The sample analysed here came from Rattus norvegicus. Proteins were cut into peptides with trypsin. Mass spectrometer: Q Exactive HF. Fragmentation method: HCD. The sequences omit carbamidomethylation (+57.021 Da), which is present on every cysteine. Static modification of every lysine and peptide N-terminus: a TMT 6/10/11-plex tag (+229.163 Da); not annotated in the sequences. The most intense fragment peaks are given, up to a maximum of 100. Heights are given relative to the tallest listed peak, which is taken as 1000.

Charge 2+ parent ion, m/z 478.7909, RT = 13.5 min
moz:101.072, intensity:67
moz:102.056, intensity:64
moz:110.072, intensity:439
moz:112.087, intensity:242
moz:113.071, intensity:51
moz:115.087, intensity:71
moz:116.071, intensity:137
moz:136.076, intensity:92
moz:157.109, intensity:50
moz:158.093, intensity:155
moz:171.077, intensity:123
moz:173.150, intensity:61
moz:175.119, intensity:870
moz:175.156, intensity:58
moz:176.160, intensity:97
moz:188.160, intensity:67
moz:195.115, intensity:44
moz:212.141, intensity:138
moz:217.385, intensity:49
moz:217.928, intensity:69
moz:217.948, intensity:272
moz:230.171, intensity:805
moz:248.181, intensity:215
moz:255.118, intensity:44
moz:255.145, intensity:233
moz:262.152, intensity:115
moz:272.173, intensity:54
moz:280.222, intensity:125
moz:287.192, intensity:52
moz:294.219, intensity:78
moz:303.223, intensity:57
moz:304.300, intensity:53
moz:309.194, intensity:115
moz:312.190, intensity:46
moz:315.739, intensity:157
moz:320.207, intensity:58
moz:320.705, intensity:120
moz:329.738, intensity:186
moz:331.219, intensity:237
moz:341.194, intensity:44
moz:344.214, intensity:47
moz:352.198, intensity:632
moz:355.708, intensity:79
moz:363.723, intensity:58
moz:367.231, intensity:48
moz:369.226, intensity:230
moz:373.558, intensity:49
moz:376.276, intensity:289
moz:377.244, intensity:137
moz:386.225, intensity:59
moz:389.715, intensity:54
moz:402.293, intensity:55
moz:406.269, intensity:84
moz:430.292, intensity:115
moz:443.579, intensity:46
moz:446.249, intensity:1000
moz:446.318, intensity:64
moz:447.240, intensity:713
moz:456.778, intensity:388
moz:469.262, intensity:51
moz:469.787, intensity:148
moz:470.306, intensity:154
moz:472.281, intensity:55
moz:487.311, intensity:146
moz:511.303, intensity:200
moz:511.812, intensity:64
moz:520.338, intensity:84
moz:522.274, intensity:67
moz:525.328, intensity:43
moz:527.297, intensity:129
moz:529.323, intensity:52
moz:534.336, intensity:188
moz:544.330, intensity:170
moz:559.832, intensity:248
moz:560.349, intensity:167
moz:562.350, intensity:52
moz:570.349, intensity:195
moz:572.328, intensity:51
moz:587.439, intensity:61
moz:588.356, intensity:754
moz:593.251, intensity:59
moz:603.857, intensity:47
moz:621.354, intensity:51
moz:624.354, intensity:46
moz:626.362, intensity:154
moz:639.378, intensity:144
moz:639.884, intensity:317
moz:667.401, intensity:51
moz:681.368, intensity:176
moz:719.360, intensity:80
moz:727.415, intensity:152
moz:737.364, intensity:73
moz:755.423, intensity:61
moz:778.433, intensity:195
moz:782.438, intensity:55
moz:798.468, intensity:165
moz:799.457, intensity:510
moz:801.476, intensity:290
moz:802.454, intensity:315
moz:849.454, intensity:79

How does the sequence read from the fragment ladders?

Charge 2+ and m/z 478.7909 put the neutral mass of the precursor at 955.567 Da.

Start at 19.018 (water plus a proton) and follow the y series from the C-terminus:
y1 175.119: +156.101 = R
y2 272.173: +97.054 = P
y3 369.226: +97.053 = P
y5 527.297: +158.071 = a gap that may be A + S, or G + T (this step gives no order)
y6 626.362: +99.065 = V
From the last y ion to the whole peptide (MH+): 330.21 = T with the terminal +229.16

b series, N-terminal end first, starting from the mass of a proton (1.007):
b1 331.219: +330.212 = T with the terminal +229.16
b2 430.292: +99.073 = V
b3 487.311: +57.019 = G
b4 588.356: +101.045 = T
Last b -> MH+ - H2O (whole peptide): 350.21 = a gap that this step does not resolve

Assigned peptide TVGTPPR, theoretical mass 955.565 Da.

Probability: 98%
Annotation: 175.119: y1, 230.171: whole tag, 588.356: b4, 352.198: y3-NH3, 112.087: imm(R-NH3), 331.219: b1, 255.145: y2-NH3, 369.226: y3, 570.349: b4-H2O, 158.093: y1-NH3, 626.362: y6, 469.787: p-H2O^2, 487.311: b3, 527.297: y5, 430.292: b2, 303.223: a1, 402.293: a2, 272.173: y2, 667.401: b5-H2O, 157.109: y1-H2O